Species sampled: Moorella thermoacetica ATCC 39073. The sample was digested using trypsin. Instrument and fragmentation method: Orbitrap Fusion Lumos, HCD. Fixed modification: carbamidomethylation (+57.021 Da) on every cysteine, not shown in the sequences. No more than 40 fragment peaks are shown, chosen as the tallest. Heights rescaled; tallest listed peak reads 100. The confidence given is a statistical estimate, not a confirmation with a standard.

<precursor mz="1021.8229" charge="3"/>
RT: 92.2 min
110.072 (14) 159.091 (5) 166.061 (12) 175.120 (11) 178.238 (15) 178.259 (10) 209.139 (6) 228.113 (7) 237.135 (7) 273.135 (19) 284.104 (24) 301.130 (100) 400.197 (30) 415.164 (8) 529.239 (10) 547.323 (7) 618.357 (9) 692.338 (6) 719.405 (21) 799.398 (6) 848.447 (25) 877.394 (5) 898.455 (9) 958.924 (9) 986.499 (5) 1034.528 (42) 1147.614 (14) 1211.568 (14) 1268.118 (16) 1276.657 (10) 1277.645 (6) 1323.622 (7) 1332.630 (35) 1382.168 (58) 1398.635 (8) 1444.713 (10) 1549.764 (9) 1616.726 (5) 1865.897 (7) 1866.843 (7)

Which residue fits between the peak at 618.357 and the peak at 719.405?
gap=101.048; residue=threonine (T); residue mass=101.048

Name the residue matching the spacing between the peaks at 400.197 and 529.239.
The two peaks differ by 129.042; this matches glutamate (E), residue mass 129.043.

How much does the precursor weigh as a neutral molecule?
It is 3062.447 Da, since (m/z − 1.00728) × 3 gives that value.

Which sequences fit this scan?
1. YHVELSTRPDNAMGSEEIWETATSALR | 0.99

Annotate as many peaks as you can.
301.13 b2, 1382.17 y25^2+, 1034.53 y9, 1332.63 y24^2+, 400.20 b3, 848.45 y8, 719.41 y7, 273.14 a2, 1268.12 y23^2+, 1211.57 y22^2+, 1147.61 y10, 110.07 imm(H), 175.12 y1, 529.24 b4, 1276.66 y11, 1549.76 y14, 958.92 b17^2+, 618.36 y6, 1865.90 y17, 547.32 y5, 237.14 int HV, 1323.62 y24-H2O^2+, 692.34 b12^2+, 209.14 int HV-CO, 986.50 b8, 159.09 imm(W)

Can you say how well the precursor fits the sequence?
The calculated m/z comes out at 1021.8207, for an error of +2.1 ppm.

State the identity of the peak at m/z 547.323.
The peak at m/z 547.323 is the ion y5, which here means the last 5 residues (TSALR), charge 1+.

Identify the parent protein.
Threonine--tRNA ligase (thrS, Q2RHM9), residues 413 to 439 (not unique: other genes encoding it, 1).

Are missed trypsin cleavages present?
None.